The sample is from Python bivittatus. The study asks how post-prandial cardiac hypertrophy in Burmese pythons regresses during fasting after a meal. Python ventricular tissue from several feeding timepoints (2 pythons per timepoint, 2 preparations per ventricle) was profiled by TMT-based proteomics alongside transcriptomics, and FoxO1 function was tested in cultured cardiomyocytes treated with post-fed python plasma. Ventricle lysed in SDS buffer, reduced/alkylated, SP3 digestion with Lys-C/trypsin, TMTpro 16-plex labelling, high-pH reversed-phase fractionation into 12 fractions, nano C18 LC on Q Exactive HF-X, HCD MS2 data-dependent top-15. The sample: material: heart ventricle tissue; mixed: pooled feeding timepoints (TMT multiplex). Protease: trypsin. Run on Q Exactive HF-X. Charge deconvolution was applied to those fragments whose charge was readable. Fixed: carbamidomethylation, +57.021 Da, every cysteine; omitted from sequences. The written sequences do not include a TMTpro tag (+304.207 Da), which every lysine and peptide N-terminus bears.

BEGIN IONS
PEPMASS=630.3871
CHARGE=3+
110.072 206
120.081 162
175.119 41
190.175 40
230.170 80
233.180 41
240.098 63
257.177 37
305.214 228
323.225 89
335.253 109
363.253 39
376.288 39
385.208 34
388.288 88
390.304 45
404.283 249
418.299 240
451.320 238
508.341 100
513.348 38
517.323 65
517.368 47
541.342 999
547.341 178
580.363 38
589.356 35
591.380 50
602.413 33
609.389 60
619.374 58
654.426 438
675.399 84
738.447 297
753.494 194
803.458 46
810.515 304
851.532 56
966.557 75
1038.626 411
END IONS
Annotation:
m/z 451.320: y1
m/z 508.341: y2
m/z 591.380: y3
m/z 738.447: y4
m/z 851.532: y5
m/z 966.557: y6
m/z 404.283: b1
m/z 541.342: b2
m/z 654.426: b3
m/z 753.494: b4
m/z 810.515: b5
m/z 1038.626: b7
m/z 376.288: a1
m/z 513.348: a2
m/z 385.208: internal-VGID
m/z 110.072: imm. H
m/z 120.081: imm. F
m/z 305.214: cleaved tag
Call: VHLVGIDIFT(-18.01)GK
Match confidence: favoured, 75%
Measured neutral mass: 1888.139 Da